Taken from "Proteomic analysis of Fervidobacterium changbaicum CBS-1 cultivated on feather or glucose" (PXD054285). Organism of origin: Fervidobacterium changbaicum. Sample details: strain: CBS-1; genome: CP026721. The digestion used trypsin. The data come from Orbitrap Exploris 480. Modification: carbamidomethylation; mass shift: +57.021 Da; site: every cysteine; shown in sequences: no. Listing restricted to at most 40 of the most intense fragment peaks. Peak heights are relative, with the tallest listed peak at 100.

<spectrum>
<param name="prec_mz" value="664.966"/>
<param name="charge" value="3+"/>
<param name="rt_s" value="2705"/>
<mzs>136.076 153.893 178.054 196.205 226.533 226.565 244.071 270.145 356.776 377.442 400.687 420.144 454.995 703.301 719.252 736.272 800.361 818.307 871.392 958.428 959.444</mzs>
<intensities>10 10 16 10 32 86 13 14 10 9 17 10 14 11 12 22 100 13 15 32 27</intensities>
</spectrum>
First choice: QCFADNVTVSAPNNDNAR
Posterior probability: 90%
Calculated monoisotopic mass: 1991.8756 Da; Backbone bonds with an ion: 5 of 17; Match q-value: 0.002; From protein: GLUG domain-containing protein (CBS1_07545, A0ABX5QT97); Species: Fervidobacterium changbaicum; Order taken from the database: Q1-N6, V7-V9, N13-R18
Peak annotations: [(703.301, "y6"), (800.361, "y7"), (400.687, "y7^2"), (871.392, "y8"), (958.428, "y9"), (736.272, "b6"), (719.252, "b6-NH3"), (818.307, "b7-NH3")]